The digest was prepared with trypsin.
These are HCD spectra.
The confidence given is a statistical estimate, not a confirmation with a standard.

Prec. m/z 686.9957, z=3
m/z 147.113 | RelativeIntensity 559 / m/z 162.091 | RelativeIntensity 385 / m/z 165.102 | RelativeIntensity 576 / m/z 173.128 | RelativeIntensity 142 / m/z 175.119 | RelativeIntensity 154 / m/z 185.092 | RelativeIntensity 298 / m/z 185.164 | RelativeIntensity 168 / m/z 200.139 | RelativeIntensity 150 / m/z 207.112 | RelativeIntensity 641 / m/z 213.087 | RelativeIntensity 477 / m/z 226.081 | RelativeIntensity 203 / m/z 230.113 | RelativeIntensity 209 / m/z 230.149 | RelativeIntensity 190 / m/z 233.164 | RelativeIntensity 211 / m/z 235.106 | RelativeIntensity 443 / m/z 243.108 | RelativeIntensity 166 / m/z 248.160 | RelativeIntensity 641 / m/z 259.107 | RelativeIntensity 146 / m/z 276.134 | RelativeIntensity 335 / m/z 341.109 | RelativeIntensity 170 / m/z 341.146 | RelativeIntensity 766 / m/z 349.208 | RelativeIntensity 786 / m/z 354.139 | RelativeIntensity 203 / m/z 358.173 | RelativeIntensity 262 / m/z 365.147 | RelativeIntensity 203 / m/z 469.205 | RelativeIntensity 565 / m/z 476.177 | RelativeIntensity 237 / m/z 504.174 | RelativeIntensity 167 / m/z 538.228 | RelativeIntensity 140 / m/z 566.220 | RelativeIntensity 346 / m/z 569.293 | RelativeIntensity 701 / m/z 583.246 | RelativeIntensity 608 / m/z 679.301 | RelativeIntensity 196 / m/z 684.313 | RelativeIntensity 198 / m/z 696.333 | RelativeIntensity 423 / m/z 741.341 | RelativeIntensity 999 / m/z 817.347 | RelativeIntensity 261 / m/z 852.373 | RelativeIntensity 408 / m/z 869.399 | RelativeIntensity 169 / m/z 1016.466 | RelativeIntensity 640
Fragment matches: y(1) +K at 147.113, y(2) +T at 248.160, y(3) +T at 349.208, y(5) +GY at 569.293, y(6) +D at 684.313, y(7) +G at 741.341, y(8) +Q at 869.399, y(9) +F at 1016.466, b(2) +FS at 235.106, b(7) at 817.347, y(2)-H2O at 230.149, y(8)-NH3 at 852.373, a(2) at 207.112, internal SP at 185.092, internal PD at 213.087, internal QN at 243.108, internal FQ at 276.134, internal PDQ at 341.146, internal PDQQ at 469.205, internal PDQQN at 583.246, internal PDQQNL at 696.333
Top hit: FSPDQQNLIFQGDGYTTK
P(correct): 99%
Could also be: -
Bond coverage: 10 of 17 | Order not shown by the fragments: F1-S2, P3-N7, G14-Y15